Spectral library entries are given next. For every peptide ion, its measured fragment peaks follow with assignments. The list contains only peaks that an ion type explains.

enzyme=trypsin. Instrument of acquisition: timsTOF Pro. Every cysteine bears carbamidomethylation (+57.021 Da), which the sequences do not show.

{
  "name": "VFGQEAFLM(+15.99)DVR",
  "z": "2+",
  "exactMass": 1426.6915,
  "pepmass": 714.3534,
  "x": [274.186,333.155,432.224,462.197,472.247,536.247,561.264,582.275,585.334,649.331,655.806,732.402,796.398,803.437,867.436,932.478,978.463,996.478,1106.528,1117.565,1124.537,1164.531,1181.555,1310.602,1328.627,1427.701],
  "i": [178,99,83,141,58,349,113,74,68,531,105,200,719,299,1000,261,87,772,199,252,111,203,726,218,242,225],
  "label": ["y2","int. FGQ","b4","int. FGQE","y4-CH4SO","y4","b5","y10-H2O 2+","y5-CH4SO","y5","y11-H2O 2+","y6-CH4SO","y6","y7-CH4SO","y7","y8-CH4SO","y8-H2O","y8","y9-H2O","y10-CH4SO","y9","y10-NH3","y10","y11-H2O","y11","prec"]
}
P(correct): 0.99